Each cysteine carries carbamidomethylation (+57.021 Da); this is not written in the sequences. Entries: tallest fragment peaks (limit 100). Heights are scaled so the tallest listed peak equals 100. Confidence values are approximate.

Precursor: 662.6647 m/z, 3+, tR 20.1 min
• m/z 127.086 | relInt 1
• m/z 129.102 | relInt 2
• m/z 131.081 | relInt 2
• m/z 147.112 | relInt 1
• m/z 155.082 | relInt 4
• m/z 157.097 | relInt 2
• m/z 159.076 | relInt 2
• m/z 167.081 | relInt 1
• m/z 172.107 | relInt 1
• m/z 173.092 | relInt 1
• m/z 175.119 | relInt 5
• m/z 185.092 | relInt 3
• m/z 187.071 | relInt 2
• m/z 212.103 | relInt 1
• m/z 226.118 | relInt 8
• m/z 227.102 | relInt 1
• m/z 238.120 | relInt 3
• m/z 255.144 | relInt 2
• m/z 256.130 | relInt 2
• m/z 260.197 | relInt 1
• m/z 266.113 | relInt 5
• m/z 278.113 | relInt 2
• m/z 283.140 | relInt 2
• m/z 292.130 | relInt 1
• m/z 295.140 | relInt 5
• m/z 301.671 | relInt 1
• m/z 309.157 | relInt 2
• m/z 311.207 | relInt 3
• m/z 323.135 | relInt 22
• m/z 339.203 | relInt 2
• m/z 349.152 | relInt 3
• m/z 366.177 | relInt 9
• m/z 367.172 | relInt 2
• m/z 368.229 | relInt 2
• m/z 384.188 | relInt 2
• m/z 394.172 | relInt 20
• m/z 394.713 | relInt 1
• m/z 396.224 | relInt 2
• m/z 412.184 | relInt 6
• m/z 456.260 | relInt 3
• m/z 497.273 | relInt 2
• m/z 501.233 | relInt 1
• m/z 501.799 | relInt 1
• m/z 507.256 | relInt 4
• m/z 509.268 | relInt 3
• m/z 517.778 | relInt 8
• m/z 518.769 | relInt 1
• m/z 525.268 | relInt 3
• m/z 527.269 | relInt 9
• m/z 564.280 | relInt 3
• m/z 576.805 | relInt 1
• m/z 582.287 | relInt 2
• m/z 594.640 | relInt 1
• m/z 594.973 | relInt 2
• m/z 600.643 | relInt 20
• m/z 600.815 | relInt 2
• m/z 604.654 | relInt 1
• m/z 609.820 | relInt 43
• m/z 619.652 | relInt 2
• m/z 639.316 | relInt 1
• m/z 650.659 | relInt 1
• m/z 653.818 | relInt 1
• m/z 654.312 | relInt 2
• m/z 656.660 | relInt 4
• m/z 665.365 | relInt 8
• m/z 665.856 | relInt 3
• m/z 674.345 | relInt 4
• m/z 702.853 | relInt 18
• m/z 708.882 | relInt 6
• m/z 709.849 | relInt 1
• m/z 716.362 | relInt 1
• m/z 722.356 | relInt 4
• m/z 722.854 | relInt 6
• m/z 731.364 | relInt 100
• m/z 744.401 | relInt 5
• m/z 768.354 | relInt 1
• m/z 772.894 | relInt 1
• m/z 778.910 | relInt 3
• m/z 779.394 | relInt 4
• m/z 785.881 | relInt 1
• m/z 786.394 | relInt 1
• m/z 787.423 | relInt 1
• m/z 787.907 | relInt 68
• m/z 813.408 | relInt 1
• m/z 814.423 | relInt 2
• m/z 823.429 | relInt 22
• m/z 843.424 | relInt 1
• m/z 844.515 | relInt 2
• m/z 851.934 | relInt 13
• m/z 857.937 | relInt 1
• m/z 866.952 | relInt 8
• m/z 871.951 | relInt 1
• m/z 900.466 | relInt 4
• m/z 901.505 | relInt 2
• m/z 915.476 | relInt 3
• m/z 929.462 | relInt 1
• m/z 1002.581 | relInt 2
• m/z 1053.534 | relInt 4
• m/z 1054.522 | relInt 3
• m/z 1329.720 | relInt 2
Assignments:
175.119  y1 +R
301.671  y5++
517.778  y9++
609.820  y11++ +PS
674.345  y12++ +E
702.853  y13++ +G
731.364  y14++ +G
787.907  y15++ +L
823.429  y16++ +A
851.934  y17++ +G
900.466  y18++ +P
600.643  y18+++
619.652  y19+++ +G
187.071  b2 +EG
412.184  b5 +PGA
525.268  b6 +L
582.287  b7 +G
639.316  b8 +G
768.354  b9 +E
509.268  y9-NH3++
600.815  y11-H2O++
722.854  y14-NH3++
778.910  y15-H2O++
779.394  y15-NH3++
814.423  y16-H2O++
843.424  y17-NH3++
266.113  b3-H2O
323.135  b4-H2O
394.172  b5-H2O
507.256  b6-H2O
564.280  b7-H2O
159.076  a2
256.130  a3
384.188  a5
497.273  a6
656.660  prec-H2O+++
127.086  internal GP-CO
155.082  internal GP
157.097  internal PS-CO
167.081  internal PS-H2O
185.092  internal PS
212.103  internal GPG
226.118  internal PGA
227.102  internal EP
283.140  internal GPGA
339.203  internal PGAL
396.224  internal PGALG
Assignment: EGPGALGGEPSPPTHSPSRR
How sure: very high, 99%
Modifications: none
Calculated monoisotopic mass: 1984.9715 Da
Explained intensity: 77%
Measured neutral mass: 1984.972 Da
Stretches of unproven order: P10-S11, P12-H15, S16-R19

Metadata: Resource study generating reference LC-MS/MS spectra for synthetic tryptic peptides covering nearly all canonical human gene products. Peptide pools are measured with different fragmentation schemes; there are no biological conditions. Sample conditions: run type: standard. Fragmentation was done with HCD. Sample: chemically synthesised peptides.